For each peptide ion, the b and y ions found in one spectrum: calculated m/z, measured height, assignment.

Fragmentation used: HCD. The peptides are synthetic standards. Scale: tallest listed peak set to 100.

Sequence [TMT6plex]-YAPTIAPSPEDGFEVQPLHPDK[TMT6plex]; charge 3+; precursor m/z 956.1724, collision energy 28
```text
[363.211, 21] y4 2+
[376.276, 21] y1
[393.234, 11] b1
[464.271, 34] b2
[468.279, 50] y6 2+
[491.303, 3] y2
[532.309, 5] y7 2+
[581.843, 13] y8 2+
[588.355, 100] y3
[646.364, 7] y9 2+
[662.371, 9] b4
[719.898, 4] y10 2+
[725.414, 15] y4
[748.409, 25] y11 2+
[775.455, 42] b5
[805.922, 5] y12 2+
[838.498, 5] y5
[846.492, 80] b6
[918.970, 12] y14 2+
[935.551, 73] y6
[1011.013, 29] y16 2+
[1030.577, 27] b8
[1046.531, 21] y17 2+
[1063.610, 8] y7
[1140.081, 27] b19 2+
[1162.678, 7] y8
[1202.123, 19] y20 2+
[1237.642, 4] y21 2+
[1246.121, 7] b21 2+
[1256.672, 5] b10
[1291.721, 3] y9
[1371.699, 9] b11
[1428.721, 3] b12
[1575.789, 2] b13
[1704.832, 3] b14
[1803.900, 4] b15
[1931.959, 5] b16
```

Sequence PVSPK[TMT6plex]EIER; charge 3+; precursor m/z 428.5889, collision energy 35
```text
[175.119, 35] y1
[197.128, 18] b2
[284.160, 6] b3
[304.162, 3] y2
[417.246, 9] y3
[452.277, 7] y5 2+
[500.803, 51] y6 2+
[544.319, 100] y7 2+
[546.288, 4] y4
[593.853, 45] y8 2+
[1000.599, 2] y6
```

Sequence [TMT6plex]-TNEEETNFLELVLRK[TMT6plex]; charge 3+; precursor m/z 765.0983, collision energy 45
```text
[266.692, 3] y2 2+
[323.234, 3] y3 2+
[331.218, 34] b1
[372.768, 4] y4 2+
[376.276, 100] y1
[429.310, 25] y5 2+
[445.261, 37] b2
[493.832, 3] y6 2+
[532.377, 10] y2
[550.374, 3] y7 2+
[574.303, 70] b3
[623.908, 4] y8 2+
[645.461, 13] y3
[680.929, 4] y9 2+
[703.346, 83] b4
[731.453, 5] y10 2+
[744.529, 12] y4
[795.974, 3] y11 2+
[832.389, 81] b5
[857.613, 27] y5
[860.496, 2] y12 2+
[925.017, 1] y13 2+
[933.436, 43] b6
[982.039, 2] y14 2+
[986.656, 22] y6
[1047.479, 83] b7
[1099.740, 24] y7
[1194.548, 26] b8
[1246.808, 14] y8
[1360.851, 11] y9
[1436.674, 7] b10
[1461.899, 11] y10
[1590.942, 6] y11
[1719.984, 4] y12
[1761.911, 2] b13
```